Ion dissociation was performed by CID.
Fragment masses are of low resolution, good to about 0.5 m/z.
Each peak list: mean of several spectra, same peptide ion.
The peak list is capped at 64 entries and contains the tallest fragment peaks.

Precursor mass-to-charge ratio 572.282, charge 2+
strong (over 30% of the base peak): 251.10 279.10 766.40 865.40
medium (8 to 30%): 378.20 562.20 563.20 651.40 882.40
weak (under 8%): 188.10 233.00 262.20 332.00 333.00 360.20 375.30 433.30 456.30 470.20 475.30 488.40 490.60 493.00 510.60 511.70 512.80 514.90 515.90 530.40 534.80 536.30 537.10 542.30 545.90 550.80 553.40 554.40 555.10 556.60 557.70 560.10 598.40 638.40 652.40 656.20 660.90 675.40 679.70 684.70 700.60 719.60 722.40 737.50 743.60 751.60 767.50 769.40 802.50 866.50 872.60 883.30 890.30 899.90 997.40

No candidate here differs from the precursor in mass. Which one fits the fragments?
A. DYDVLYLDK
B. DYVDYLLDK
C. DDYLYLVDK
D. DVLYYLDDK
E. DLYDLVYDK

The peptide is DYVDYLLDK (B). Compare the matched b and y ions: 11 for A, 15 for B, 5 for C, 6 for D and 5 for E.

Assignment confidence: 0.99
Identified fragments: 262.20 y2; 375.30 y3; 488.40 y4; 651.40 y5; 766.40 y6; 865.40 y7; 514.90 y8(2+); 279.10 b2; 378.20 b3; 656.20 b5; 769.40 b6; 882.40 b7; 997.40 b8; 360.20 b3-H2O; 251.10 a2; 563.20 prec-H2O(2+); 652.40 y5 13C; 767.50 y6 13C; 866.50 y7 13C; 883.30 b7 13C